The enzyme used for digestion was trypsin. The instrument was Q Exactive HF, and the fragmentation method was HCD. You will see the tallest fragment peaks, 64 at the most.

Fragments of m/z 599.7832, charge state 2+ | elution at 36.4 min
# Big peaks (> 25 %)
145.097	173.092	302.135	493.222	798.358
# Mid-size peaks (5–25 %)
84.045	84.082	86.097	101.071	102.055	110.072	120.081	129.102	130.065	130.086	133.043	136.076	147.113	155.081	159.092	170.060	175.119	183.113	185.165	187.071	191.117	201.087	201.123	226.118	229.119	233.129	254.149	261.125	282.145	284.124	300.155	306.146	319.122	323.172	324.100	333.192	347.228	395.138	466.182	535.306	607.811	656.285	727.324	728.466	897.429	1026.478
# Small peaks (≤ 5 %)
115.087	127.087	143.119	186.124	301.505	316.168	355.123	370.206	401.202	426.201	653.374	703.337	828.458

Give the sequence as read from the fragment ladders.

For precursor m/z 599.7832 and charge 2+: neutral mass 1197.552 Da.

y ladder (C-terminus first), start = water + proton (19.018):
y1 147.113: +128.095 = K
y2 333.192: +186.079 = W
y3 493.222: +160.030 = C(+57.02)
y4 656.285: +163.063 = Y
y5 727.324: +71.039 = A
y6 798.358: +71.034 = A
y7 897.429: +99.071 = V
y8 1026.478: +129.049 = E
From the final y ion to the whole peptide (MH+): 172.08 = a gap, perhaps A + T

For the b series, read from the N-terminus and start from a proton (1.007):
b2 173.092: +172.085 = a gap, perhaps A + T
b3 302.135: +129.043 = E
b4 401.202: +99.067 = V

What the steps support is (172.085 Da)EVAAYC(+57.02)WK; they leave the rest open.

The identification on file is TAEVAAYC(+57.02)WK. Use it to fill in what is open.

TA accounts for the 172.085 gap (calc. 172.085).
Its calculated mass is 1197.549 Da, and the precursor gives 1197.552.

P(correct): 0.99
Matched peaks: y1 (147.11); y2 (333.19); y3 (493.22); y4 (656.29); y5 (727.32); y6 (798.36); y7 (897.43); y8 (1026.48); b2 (173.09); b3 (302.14); b4 (401.20); y1-H2O (129.10); y1-NH3 (130.09); y2-NH3 (316.17); b2-H2O (155.08); b3-H2O (284.12); a2 (145.10); internal AE (201.09); internal EV-CO (201.12); internal EV (229.12); internal AEV-H2O (282.15); internal AEV (300.16); internal AAY (306.15); internal YC(+57.02) (324.10); internal AYC(+57.02) (395.14); E-H2O immonium (84.05); K-NH3 immonium (84.08); E immonium (102.06); C(cam) immonium (133.04); Y immonium (136.08); W immonium (159.09)